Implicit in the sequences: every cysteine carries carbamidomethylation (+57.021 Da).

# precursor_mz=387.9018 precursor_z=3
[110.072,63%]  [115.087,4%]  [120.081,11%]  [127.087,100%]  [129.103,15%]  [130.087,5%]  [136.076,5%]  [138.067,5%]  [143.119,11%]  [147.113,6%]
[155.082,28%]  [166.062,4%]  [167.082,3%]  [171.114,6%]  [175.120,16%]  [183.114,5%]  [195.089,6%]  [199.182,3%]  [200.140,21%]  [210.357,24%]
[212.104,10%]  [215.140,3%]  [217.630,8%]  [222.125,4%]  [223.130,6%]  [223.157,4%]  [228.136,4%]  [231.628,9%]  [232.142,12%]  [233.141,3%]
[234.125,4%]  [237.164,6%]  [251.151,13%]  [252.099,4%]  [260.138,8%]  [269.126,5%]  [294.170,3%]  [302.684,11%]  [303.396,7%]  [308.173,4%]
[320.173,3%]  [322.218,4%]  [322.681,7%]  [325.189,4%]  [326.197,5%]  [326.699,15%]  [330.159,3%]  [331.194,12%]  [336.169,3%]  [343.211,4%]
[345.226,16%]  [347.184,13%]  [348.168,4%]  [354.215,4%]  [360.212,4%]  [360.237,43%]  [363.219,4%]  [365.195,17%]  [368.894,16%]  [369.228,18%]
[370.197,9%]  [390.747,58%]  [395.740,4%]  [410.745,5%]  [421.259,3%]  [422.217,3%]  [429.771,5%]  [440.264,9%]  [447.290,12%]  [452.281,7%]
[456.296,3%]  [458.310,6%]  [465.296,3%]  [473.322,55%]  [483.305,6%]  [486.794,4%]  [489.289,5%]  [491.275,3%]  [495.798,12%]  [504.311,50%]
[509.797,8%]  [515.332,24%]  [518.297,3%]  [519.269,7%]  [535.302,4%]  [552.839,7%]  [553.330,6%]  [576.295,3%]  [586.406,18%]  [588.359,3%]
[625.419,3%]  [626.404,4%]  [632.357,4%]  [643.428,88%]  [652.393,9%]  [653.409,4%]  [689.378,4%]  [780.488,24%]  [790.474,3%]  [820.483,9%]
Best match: GPNLHGLIGRK (confidence 99%)
Elemental formula: C51H88N18O13
Precursor error: +4.9 ppm
Cleavages seen: 9 of 10
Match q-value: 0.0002
Source protein: Cytochrome c-2 (Cyt-c-p, P84029)
Precursor neutral mass: 1160.684 Da
Order not shown by the fragments: G9-R10
Interpreted peaks: {"127.087": "a2", "643.428": "y6", "110.072": "imm H", "390.747": "y7^2", "473.322": "y4", "504.311": "y9^2", "360.237": "y3", "155.082": "b2", "780.488": "y7", "200.140": "internal-NL-CO", "586.406": "y5", "369.228": "y10^3 iso1", "365.195": "internal-NLH", "368.894": "y10^3", "129.103": "y1-H2O", "251.151": "internal-LH", "495.798": "y9-NH3^2", "447.290": "y8^2", "143.119": "internal-GL-CO", "212.104": "internal-PN", "260.138": "b5^2", "519.269": "b5", "552.839": "y10^2", "171.114": "internal-GL", "195.089": "internal-HG", "147.113": "y1", "237.164": "y4^2", "269.126": "b3", "130.087": "y1-NH3", "223.157": "internal-LH-CO", "325.189": "internal-PNL", "322.218": "y6^2", "252.099": "b3-NH3", "308.173": "internal-LHG", "632.357": "internal-PNLHGL", "626.404": "y6-NH3", "689.378": "b7", "343.211": "y3-NH3", "228.136": "internal-NL", "576.295": "b6", "456.296": "y4-NH3", "421.259": "internal-LHGL", "422.217": "internal-NLHG", "491.275": "a5"}

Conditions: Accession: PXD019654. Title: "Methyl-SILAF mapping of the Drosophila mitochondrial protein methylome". The biological material was derived from Drosophila melanogaster. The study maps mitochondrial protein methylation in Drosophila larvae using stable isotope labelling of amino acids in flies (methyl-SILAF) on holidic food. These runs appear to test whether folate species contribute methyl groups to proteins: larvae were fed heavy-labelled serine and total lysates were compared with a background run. For digestion, trypsin was used. The data were collected using HCD fragmentation.